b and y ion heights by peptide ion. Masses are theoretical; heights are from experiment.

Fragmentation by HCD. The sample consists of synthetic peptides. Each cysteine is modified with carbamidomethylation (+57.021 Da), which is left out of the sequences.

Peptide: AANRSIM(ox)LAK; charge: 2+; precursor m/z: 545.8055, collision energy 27
143.081	54	b2+
147.113	842	y1+
218.150	607	y2+
331.234	196	y3+
380.692	905	b7++
413.226	82	b4+
437.234	703	b8++
472.753	215	b9++
474.768	52	y8++
478.269	107	y4+
510.287	106	y9++
591.353	30	y5+
613.342	203	b6+
678.385	88	y6+
760.377	567	b7+
873.461	547	b8+
944.498	999	b9+
948.530	32	y8+

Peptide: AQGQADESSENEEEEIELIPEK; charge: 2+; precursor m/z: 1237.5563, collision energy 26
147.113	37	y1+
200.103	57	b2+
257.124	24	b3+
276.155	19	y2+
373.208	999	y3+
385.183	47	b4+
456.220	37	b5+
486.292	131	y4+
571.247	45	b6+
599.376	53	y5+
700.290	42	b7+
728.419	89	y6+
787.322	29	b8+
841.503	32	y7+
874.354	14	b9+
970.546	25	y8+
1003.396	22	b10+
1099.588	27	y9+
1109.498	7	y19++
1117.439	11	b11+
1138.008	25	y20++
1246.482	20	b12+
1357.673	17	y11+
1375.524	10	b13+
1471.716	48	y12+
1504.567	13	b14+
1600.759	42	y13+
1633.610	13	b15+
1687.791	42	y14+
1746.694	13	b16+
1774.823	51	y15+
1875.736	13	b17+
1903.865	25	y16+
1988.820	16	b18+

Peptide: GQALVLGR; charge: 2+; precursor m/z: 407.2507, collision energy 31
175.119	165	y1+
186.087	545	b2+
232.140	125	y2+
257.124	248	b3+
345.224	323	y3+
370.208	23	b4+
444.293	525	y4+
557.377	487	y5+
628.414	999	y6+

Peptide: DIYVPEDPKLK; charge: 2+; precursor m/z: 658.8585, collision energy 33
147.113	340	y1+
229.118	503	b2+
260.197	205	y2+
392.182	613	b3+
413.737	228	y7++
463.271	30	y8++
485.345	486	y4+
491.250	46	b4+
600.372	56	y5+
729.414	29	y6+
826.467	999	y7+
925.535	112	y8+
1088.599	69	y9+

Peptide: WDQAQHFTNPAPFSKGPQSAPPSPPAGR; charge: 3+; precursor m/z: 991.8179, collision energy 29
175.119	73	y1+
232.140	26	y2+
302.114	23	b2+
341.188	40	y7++
400.230	138	y4+
497.283	43	y5+
532.778	82	y11++
584.315	82	y6+
613.273	205	b10++
681.368	999	y7+
697.318	147	b12++
790.913	729	y16++
839.439	201	y17++
874.958	323	y18++
955.453	251	b17++
1064.548	402	y11+
1147.043	173	b21++
1225.538	266	b10+
1336.670	31	y26++
1393.628	413	b12+
1580.818	234	y16+
1748.908	33	y18+

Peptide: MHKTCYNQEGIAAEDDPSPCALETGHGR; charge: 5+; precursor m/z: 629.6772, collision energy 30
175.119	38	y1+
213.614	6	y4++
232.140	52	y2+
264.138	27	y5++
269.107	128	b2+
366.510	127	y10+++
369.199	47	y3+
385.201	17	y7++
397.202	16	b3+
420.720	16	y8++
426.221	120	y4+
427.872	98	y12+++
468.197	11	b7++
478.548	10	b12+++
500.735	73	y9++
527.268	221	y5+
532.226	58	b8++
545.241	16	b14+++
549.261	999	y10++
571.250	32	y16+++
592.777	169	y11++
596.747	43	b9++
625.258	331	b10++
641.304	362	y12++
656.311	231	y6+
681.800	219	b11++
698.817	54	y13++
717.319	209	b12++
752.837	92	b13++
756.331	38	y14++
769.395	171	y7+
817.359	17	b14++
820.852	14	y15++
821.343	58	b6+
840.432	222	y8+
856.371	22	y16++
874.872	24	b15++
891.889	21	y17++
932.385	82	b16++
935.386	34	b7+
1000.463	116	y9+
1063.445	18	b8+
1097.516	189	y10+
1184.548	33	y11+
1192.487	28	b9+
1249.509	39	b10+
1281.600	27	y12+
1362.593	19	b11+
1433.630	12	b12+

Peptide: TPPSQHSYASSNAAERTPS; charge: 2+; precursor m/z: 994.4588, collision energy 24
199.108	133	b2+
383.193	30	b4+
460.251	46	y4+
511.251	107	b5+
648.310	117	b6+
735.342	79	b7+
739.337	52	y14++
842.887	129	b16++
893.411	416	b17++
895.409	999	y17++
898.405	85	b8+
932.443	46	y9+
943.935	496	y18++
969.442	94	b9+
1019.475	102	y10+
1090.512	90	y11+
1253.576	75	y12+
1340.608	114	y13+
1477.667	78	y14+
1605.725	46	y15+

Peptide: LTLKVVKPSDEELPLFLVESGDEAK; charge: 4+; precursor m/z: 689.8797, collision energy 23
147.113	46	y1+
215.139	23	b2+
218.150	69	y2+
347.193	31	y3+
368.161	31	y7++
417.696	236	y8++
462.219	43	y4+
474.238	130	y9++
517.299	97	b14+++
519.241	357	y5+
547.772	72	y10++
554.994	30	b15+++
604.017	244	b16+++
606.273	605	y6+
641.712	225	b17+++
652.840	20	y12++
654.455	150	b6+
670.377	43	b12++
674.734	196	b18+++
717.749	26	b19+++
726.919	278	b13++
735.316	999	y7+
775.445	41	b14++
831.987	743	b15++
834.384	577	y8+
905.522	925	b16++
947.468	133	y9+
962.064	431	b17++
1011.598	34	b18++
1094.536	43	y10+
1452.831	13	b13+

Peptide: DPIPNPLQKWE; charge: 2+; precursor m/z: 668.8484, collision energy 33
148.060	142	y1+
213.087	999	b2+
326.171	484	b3+
334.140	210	y2+
400.719	113	y6++
423.224	61	b4+
457.740	41	y7++
462.235	316	y3+
506.267	518	y8++
537.267	68	b5+
562.809	46	y9++
590.293	171	y4+
634.320	11	b6+
703.377	52	y5+
747.404	41	b7+
800.430	838	y6+
875.462	58	b8+
914.473	103	y7+
1003.557	35	b9+
1011.526	908	y8+
1124.610	36	y9+